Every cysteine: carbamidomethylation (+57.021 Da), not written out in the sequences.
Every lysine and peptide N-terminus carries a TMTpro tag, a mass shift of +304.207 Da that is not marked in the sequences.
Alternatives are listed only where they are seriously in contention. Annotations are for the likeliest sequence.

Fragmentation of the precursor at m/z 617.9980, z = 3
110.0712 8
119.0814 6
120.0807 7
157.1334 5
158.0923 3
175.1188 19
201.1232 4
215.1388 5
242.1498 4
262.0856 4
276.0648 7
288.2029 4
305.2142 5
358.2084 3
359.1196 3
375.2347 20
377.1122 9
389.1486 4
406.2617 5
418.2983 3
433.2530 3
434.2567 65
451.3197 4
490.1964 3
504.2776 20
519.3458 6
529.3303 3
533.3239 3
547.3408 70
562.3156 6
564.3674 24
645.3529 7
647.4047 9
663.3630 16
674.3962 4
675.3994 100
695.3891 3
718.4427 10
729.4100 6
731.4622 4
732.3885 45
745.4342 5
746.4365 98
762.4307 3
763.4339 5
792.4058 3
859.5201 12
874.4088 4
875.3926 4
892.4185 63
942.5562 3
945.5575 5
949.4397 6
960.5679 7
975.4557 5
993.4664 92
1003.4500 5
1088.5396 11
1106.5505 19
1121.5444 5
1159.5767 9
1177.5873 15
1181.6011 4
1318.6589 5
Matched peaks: 175.1188 is y1 +R, 288.2029 is y2 +L, 375.2347 is y3 +S, 504.2776 is y4 +E, 732.3885 is y6 +DL, 892.4185 is y7 +C, 993.4664 is y8 +T, 1106.5505 is y9 +L, 1177.5873 is y10 +A, 434.2567 is b1 +Q[+0.9840], 547.3408 is b2 +L, 675.3994 is b3 +Q, 746.4365 is b4 +A, 859.5201 is b5 +L, 960.5679 is b6 +T, 158.0923 is y1-NH3, 358.2084 is y3-NH3, 874.4088 is y7-H2O, 875.3926 is y7-NH3, 975.4557 is y8-H2O, 1088.5396 is y9-H2O, 1159.5767 is y10-H2O, 529.3303 is b2-H2O, 729.4100 is b4-NH3, 942.5562 is b6-H2O, 406.2617 is a1, 519.3458 is a2, 647.4047 is a3, 718.4427 is a4, 201.1232 is internal SL, 215.1388 is internal LT, 242.1498 is internal LQ, 262.0856 is internal TC, 276.0648 is internal CD, 377.1122 is internal TCD, 389.1486 is internal CDL, 490.1964 is internal LTCD, 305.2142 is whole tag
Candidates, best first: {"Q[+0.9840]LQALTCDLESLR": "very strong, 99%"}
Mods: deamidation on Q1 | Molecular formula: C72[13C]7H135N19[15N]2O27S | Precursor mass error: -0.6 ppm | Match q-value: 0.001 | From protein: Glial fibrillary acidic protein (Gfap, P47819) | Protein positions: 286-298 | Observed mass: 1850.972 Da

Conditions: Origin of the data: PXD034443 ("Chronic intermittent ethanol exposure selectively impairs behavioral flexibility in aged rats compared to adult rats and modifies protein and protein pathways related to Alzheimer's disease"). Species sampled: Rattus norvegicus. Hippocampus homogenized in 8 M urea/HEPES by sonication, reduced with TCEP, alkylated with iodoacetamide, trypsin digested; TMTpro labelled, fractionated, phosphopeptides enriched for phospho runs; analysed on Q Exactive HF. Sample conditions: material: hippocampus; time: aged (70 weeks old at start); tmt mix: ethanol gavage and water gavage rats; fraction: 20. The enzyme used for digestion was trypsin. The data come from Q Exactive HF.